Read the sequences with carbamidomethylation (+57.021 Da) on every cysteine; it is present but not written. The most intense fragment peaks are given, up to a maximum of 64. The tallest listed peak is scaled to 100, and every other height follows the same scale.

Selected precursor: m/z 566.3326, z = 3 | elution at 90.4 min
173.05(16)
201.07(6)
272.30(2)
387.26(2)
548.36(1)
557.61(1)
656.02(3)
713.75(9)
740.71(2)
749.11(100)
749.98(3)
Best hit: SLADLQHIWFLLLK
Certainty: 60%
Matched peaks: 173.05: a2, 201.07: b2, 272.30: b3, 387.26: b4, 656.02: y10^2, 713.75: y11^2, 749.11: y12^2

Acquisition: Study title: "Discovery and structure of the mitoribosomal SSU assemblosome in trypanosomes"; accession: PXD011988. Species of origin: Trypanosoma brucei brucei TREU927. Experimental condition: strain: TREU927; material: affinity-purified mitoribosomal small subunit assembly intermediate. Proteins were subjected to digestion with trypsin. MS instrument: LTQ Orbitrap Elite. Fragment tolerance: 0.5 m/z.